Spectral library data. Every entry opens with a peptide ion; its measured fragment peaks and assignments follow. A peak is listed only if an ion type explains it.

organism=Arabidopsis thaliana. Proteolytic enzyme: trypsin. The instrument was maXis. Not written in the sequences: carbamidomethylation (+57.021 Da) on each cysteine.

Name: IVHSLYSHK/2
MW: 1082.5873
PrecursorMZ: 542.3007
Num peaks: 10
266.160 47 y2-H2O
284.171 40 y2
350.218 84 b3
371.205 56 y3
419.237 86 b4-H2O
427.218 68 y7-H2O++
534.261 76 y4
647.356 78 y5
734.385 100 y6
871.447 48 y7
Confidence: high, 99%